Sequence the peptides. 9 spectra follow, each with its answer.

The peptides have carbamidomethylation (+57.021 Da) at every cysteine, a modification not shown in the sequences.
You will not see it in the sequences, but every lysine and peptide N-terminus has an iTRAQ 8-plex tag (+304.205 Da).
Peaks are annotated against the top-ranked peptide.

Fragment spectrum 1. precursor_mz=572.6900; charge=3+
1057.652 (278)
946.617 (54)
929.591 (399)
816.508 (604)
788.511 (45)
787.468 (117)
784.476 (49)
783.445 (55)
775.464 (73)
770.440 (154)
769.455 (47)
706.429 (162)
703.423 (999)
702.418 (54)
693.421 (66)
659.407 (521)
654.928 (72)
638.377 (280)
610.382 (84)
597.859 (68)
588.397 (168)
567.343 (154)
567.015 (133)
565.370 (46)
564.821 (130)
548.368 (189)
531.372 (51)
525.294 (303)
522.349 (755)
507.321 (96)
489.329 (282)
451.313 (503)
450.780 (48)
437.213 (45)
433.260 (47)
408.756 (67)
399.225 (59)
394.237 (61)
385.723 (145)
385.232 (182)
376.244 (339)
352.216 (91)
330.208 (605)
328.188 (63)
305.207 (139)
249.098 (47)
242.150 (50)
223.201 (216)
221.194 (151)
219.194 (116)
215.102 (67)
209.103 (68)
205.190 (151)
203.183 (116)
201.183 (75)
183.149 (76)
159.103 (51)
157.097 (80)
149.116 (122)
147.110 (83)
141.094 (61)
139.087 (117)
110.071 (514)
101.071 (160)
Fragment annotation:
- immonium Q, 101.071
- immonium H, 110.071
- internal HA, 209.103
- internal VD, 215.102
- internal LQ, 242.150
- y3^2+, 330.208
- b1, 376.244
- y4-17^2+, 385.723
- y4^2+, 394.237
- y5^2+, 450.780
- y1, 451.313
- b2, 489.329
- y6^2+, 507.321
- y2, 522.349
- parent-17^3+, 567.015
- b3, 588.397
- b8^2+, 597.859
- y3, 659.407
- b4, 703.423
- y4-18, 769.455
- y4-17, 770.440
- y4, 787.468
- a5, 788.511
- b5, 816.508
- b6, 929.591
- b7, 1057.652
Peptide matches:
1) ALVDLLQHAK (confidence 0.99)
Elemental formula: C64[13C]14H134N20[15N]2O20 | Intensity explained: 64% | Neutral mass: 1715.048 Da | Order taken from the database: none

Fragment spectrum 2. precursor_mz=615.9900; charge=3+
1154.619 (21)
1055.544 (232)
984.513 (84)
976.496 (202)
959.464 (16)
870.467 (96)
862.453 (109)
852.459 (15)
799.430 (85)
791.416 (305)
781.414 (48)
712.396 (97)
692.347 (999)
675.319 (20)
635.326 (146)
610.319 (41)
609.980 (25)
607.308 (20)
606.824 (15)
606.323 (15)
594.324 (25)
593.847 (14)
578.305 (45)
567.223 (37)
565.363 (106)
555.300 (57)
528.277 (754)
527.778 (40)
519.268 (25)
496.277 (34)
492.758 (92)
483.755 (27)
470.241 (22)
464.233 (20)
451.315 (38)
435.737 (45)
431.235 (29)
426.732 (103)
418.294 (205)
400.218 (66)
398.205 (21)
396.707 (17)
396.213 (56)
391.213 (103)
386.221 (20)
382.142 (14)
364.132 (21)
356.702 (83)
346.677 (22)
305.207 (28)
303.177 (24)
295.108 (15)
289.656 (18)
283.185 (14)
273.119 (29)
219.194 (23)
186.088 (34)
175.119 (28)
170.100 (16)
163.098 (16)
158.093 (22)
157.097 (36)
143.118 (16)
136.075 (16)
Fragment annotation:
- internal VG, 157.097
- y1-17, 158.093
- y1, 175.119
- internal AN, 186.088
- internal SAN, 273.119
- y4^2+, 289.656
- y2, 303.177
- y6^2+, 346.677
- internal FM(+15.99)S-18, 364.132
- internal FM(+15.99)S, 382.142
- y7^2+, 396.213
- b1, 418.294
- y3, 431.235
- b2, 565.363
- y4, 578.305
- parent-17^3+, 610.319
- y5, 635.326
- y6-17, 675.319
- y6, 692.347
- b3, 712.396
- b4-18, 781.414
- y7, 791.416
- b4, 799.430
- b5-18, 852.459
- y8, 862.453
- b5, 870.467
- y9-17, 959.464
- y9, 976.496
- b6, 984.513
- b7, 1055.544
- b8, 1154.619
Peptide matches:
1) IFM(+15.99)SANAVGGFQQR (confidence 0.99)
Elemental formula: C74[13C]7H128N23[15N]O23S | Intensity explained: 63% | Protein: Elongation factor 1-gamma (PHATRDRAFT_26176, B7FUD3) | Neutral mass: 1844.948 Da | Order taken from the database: none

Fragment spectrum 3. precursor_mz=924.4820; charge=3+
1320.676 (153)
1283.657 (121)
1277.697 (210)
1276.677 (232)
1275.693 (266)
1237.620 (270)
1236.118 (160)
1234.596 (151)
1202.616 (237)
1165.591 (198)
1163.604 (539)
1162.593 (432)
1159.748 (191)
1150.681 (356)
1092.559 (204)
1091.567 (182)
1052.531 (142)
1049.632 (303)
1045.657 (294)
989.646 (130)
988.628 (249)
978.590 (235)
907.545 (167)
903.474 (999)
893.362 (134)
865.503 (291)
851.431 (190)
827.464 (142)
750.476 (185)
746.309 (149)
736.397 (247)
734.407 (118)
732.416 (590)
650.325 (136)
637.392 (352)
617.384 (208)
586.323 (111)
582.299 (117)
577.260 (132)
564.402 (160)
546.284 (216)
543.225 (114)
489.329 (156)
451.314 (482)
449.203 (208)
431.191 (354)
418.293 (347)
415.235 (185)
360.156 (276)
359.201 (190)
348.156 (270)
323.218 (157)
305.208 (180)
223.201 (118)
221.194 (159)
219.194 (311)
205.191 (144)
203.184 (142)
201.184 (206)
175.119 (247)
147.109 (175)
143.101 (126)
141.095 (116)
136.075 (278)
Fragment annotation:
- immonium Y, 136.075
- y1, 175.119
- y3, 359.201
- internal DPF, 360.156
- b1, 418.293
- internal PFDA, 431.191
- b2, 489.329
- b3, 617.384
- b4, 732.416
- y6, 736.397
- y7, 851.431
- b7, 1091.567
- b8, 1162.593
- b8 isotope, 1163.604
- y10, 1165.591
- b9, 1275.693
Peptide matches:
1) LAQDPFDAIIM(+15.99)ANTVDYLTSPR (confidence 0.99)
Elemental formula: C116[13C]7H195N30[15N]O39S | Intensity explained: 32% | Protein: Methionine-dependent methyltransferase (PHATRDRAFT_51541, B7FSW9) | Neutral mass: 2770.424 Da | Order taken from the database: P5-D7, I10-A12, N13-V15, Y17-T19, S20-P21

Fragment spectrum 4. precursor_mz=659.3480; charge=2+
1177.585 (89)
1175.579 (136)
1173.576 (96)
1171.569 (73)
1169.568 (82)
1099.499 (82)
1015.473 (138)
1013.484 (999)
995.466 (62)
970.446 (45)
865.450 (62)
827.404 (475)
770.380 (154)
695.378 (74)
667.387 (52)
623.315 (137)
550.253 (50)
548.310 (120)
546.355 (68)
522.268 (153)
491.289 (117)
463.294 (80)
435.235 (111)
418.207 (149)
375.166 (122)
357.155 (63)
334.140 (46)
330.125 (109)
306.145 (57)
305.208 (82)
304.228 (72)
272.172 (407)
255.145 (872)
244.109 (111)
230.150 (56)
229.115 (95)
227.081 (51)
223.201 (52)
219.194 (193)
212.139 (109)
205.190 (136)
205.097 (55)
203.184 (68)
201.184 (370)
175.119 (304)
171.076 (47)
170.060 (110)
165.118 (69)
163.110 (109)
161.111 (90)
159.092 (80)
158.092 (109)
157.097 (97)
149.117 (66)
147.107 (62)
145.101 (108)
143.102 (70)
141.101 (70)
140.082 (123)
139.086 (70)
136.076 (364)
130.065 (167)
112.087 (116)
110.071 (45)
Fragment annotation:
- immonium R-17, 112.087
- immonium Y, 136.076
- y1-17, 158.092
- immonium W, 159.092
- y1, 175.119
- internal GF, 205.097
- y2-17, 255.145
- y2, 272.172
- internal GFT, 306.145
- y3-17, 418.207
- y3, 435.235
- a1, 463.294
- b1, 491.289
- y4, 522.268
- b2, 548.310
- y5, 623.315
- a3, 667.387
- b3, 695.378
- y6, 770.380
- y7, 827.404
- b5-18, 865.450
Peptide matches:
1) WGFTSYPR (confidence 0.99)
Elemental formula: C56[13C]7H88N15[15N]O15 | Intensity explained: 45% | Protein: 60S ribosomal protein L10 (PTTT1_LOCUS41520, A0A8J9TUZ2) | Neutral mass: 1316.681 Da | Order taken from the database: none

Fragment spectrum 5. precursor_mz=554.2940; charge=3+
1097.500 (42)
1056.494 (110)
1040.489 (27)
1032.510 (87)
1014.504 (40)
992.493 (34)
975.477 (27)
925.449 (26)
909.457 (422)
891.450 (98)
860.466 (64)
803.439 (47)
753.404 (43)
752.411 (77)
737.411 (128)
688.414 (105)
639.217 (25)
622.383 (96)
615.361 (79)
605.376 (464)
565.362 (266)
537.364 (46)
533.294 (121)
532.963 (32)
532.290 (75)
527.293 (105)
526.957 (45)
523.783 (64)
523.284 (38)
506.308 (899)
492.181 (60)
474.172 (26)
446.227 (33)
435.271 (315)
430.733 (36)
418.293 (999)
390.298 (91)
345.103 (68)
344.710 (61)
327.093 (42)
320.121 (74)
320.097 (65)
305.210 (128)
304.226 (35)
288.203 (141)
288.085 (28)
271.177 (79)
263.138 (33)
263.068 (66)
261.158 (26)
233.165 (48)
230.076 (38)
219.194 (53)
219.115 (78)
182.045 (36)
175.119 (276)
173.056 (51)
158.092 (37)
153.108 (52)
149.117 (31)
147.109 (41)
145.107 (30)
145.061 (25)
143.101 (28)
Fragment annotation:
- internal GD-28, 145.061
- y1-17, 158.092
- internal GD, 173.056
- y1, 175.119
- internal GDG, 230.076
- internal FL-28, 233.165
- internal FL, 261.158
- internal DM(+15.99), 263.068
- y2-17, 271.177
- y2, 288.203
- cleaved tag, 305.210
- internal FGD, 320.121
- internal GDGD, 345.103
- a1, 390.298
- b1, 418.293
- y3, 435.271
- y4, 506.308
- parent-64^3+, 532.963
- a2, 537.364
- b2, 565.362
- y5, 605.376
- b3, 622.383
- y6-64, 688.414
- b4, 737.411
- y6, 752.411
- y7-64, 803.439
- y8-64, 860.466
- b6-18, 891.450
- b6, 909.457
- b7-64, 992.493
- y10-64, 1032.510
- b7, 1056.494
Peptide matches:
1) LFGDGDM(+15.99)VAFLR (confidence 0.99)
Elemental formula: C68[13C]7H117N18[15N]O21S | Intensity explained: 78% | Protein: YdbS-like PH domain-containing protein (PTTT1_LOCUS22544, A0A8J9X4Q9) | Neutral mass: 1659.860 Da | Order taken from the database: G5-D6

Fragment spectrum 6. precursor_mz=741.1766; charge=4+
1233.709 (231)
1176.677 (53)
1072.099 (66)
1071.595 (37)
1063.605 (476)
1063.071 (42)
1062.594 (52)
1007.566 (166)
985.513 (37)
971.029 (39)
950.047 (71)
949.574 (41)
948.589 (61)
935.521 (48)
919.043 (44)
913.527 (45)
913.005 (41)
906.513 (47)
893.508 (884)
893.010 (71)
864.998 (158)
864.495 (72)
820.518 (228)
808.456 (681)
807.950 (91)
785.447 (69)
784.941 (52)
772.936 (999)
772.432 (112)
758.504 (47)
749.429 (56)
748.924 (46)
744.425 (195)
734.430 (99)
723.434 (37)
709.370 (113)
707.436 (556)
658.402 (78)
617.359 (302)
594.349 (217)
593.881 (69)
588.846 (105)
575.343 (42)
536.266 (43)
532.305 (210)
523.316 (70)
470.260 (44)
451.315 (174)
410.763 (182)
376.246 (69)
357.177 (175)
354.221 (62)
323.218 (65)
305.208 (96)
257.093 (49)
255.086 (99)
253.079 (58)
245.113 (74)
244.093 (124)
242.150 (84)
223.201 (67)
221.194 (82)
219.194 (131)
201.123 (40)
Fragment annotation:
- internal LQ, 242.150
- internal QD, 244.093
- internal LQD, 357.177
- b1, 376.246
- y1, 451.315
- internal ILQD, 470.260
- b2, 523.316
- y5^2+, 593.881
- b3, 594.349
- y6^2+, 658.402
- b4, 707.436
- y8^2+, 744.425
- y9^2+, 772.936
- y10^2+, 808.456
- b5, 820.518
- y11^2+, 864.998
- y12^2+, 893.508
- y13^2+, 950.047
- y14^2+, 1007.566
- y15-18^2+, 1062.594
- y15-17^2+, 1063.071
- b7, 1063.605
- y15^2+, 1071.595
- y15^2+ isotope, 1072.099
- b8, 1176.677
- b9, 1233.709
Peptide matches:
1) AFAILQDIGLAGGDETTTKK (confidence 0.99)
Elemental formula: C111[13C]21H221N32[15N]3O40 | Intensity explained: 67% | Protein: Trigger factor C-terminal domain-containing protein (PTTT1_LOCUS6190, A0A8J9RZG7) | Neutral mass: 2960.677 Da | Order taken from the database: G13-D14, T16-K19

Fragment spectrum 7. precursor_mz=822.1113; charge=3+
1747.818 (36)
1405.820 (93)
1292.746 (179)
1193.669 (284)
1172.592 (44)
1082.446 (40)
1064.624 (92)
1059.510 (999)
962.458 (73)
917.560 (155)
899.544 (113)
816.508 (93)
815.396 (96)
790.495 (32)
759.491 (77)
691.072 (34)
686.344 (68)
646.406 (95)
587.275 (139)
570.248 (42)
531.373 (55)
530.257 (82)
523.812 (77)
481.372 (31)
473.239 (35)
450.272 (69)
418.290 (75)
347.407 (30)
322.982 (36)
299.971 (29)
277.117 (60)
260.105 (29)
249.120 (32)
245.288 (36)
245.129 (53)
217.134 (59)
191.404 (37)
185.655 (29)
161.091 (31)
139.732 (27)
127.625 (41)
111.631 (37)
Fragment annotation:
- internal PF-28, 217.134
- internal PF, 245.129
- internal FE, 277.117
- b1, 418.290
- internal PFEV, 473.239
- y9^2+, 530.257
- b2, 531.373
- y5-17, 570.248
- y5, 587.275
- b3, 646.406
- y6, 686.344
- b4, 759.491
- y7, 815.396
- b5, 816.508
- b6-18, 899.544
- b6, 917.560
- y8, 962.458
- y9, 1059.510
- b7, 1064.624
- y10, 1172.592
- b8, 1193.669
- b9, 1292.746
- b10, 1405.820
Peptide matches:
1) LIDLGTFEVIPFEVPAEDR (confidence 0.99)
Elemental formula: C107[13C]7H178N25[15N]O34 | Intensity explained: 81% | Protein: GLNA, glutamine synthase (GLNA, B7G6Q6) | Neutral mass: 2463.312 Da | Order taken from the database: P15-R19

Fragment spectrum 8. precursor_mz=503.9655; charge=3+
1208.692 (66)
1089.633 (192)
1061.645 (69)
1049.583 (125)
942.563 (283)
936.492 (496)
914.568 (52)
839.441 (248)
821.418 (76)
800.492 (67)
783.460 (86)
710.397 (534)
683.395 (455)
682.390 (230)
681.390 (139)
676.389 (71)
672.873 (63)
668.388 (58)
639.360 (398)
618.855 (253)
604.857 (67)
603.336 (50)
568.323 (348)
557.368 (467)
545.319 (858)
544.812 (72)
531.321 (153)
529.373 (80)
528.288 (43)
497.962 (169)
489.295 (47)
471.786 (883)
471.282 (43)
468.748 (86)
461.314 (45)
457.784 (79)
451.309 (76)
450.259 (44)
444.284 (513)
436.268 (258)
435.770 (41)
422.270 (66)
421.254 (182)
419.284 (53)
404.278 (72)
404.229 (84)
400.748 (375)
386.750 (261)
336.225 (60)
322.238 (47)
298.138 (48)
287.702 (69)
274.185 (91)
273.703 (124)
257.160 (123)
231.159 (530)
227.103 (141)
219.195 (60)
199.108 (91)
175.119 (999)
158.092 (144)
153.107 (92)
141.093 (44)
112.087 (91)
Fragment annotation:
- immonium R-17, 112.087
- y1-17, 158.092
- y1, 175.119
- internal PE-28, 199.108
- internal PE, 227.103
- b1^2+, 231.159
- y2-17, 257.160
- y2, 274.185
- b2^2+, 287.702
- internal PEA, 298.138
- b3^2+, 336.225
- b4^2+, 400.748
- y3-17, 404.229
- y3, 421.254
- b5^2+, 436.268
- b1, 461.314
- y8^2+, 468.748
- b6^2+, 471.786
- parent-18^3+, 497.962
- b7^2+, 545.319
- b2-17, 557.368
- y4, 568.323
- b8^2+, 618.855
- y5, 639.360
- b9^2+, 668.388
- y6, 710.397
- b4-17, 783.460
- b4, 800.492
- y7-18, 821.418
- y7, 839.441
- a6, 914.568
- y8, 936.492
- b6, 942.563
- y9, 1049.583
- a7, 1061.645
- b7, 1089.633
Peptide matches:
1) RLPEAAFFVR (confidence 0.99)
Elemental formula: C64[13C]7H112N19[15N]O16 | Intensity explained: 74% | Protein: Coatomer subunit beta' (COPbeta2, B7FZS9) | Neutral mass: 1508.875 Da | Order taken from the database: none

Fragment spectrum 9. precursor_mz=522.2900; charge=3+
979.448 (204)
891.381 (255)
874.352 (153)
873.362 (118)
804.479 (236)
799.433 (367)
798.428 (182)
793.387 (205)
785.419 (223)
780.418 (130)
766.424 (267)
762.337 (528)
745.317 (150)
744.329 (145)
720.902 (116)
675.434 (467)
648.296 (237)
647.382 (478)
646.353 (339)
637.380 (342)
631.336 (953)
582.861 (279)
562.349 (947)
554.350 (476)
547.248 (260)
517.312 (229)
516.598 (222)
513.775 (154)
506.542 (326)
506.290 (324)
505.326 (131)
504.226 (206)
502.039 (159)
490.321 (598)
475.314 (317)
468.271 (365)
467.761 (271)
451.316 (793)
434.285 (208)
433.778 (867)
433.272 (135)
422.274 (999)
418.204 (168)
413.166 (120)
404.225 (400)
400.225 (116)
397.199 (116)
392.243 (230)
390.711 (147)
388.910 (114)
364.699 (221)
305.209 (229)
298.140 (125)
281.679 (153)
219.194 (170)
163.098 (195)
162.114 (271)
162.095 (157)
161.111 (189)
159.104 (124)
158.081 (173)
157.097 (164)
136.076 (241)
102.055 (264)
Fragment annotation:
- immonium E, 102.055
- immonium Y, 136.076
- internal PAE, 298.140
- cleaved tag, 305.209
- internal PAED, 413.166
- y1-17, 434.285
- y1, 451.316
- y6^2+, 467.761
- b1, 468.271
- y2-17, 505.326
- b2, 631.336
- y3, 637.380
- y4, 766.424
- b4, 799.433
Peptide matches:
1) YYPAEDAK (confidence 0.98)
Elemental formula: C58[13C]14H109N15[15N]2O21 | Intensity explained: 25% | Protein: 60S ribosomal protein L6 (PTTT1_LOCUS46281, A0A8J9TCI9) | Neutral mass: 1563.848 Da | Order taken from the database: P3-A4, D6-A7

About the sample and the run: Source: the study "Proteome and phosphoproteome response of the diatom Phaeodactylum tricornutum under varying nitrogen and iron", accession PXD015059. The sample originates from Phaeodactylum tricornutum. Protein digestion was performed with trypsin. The instrument in this experiment was LTQ Orbitrap Velos.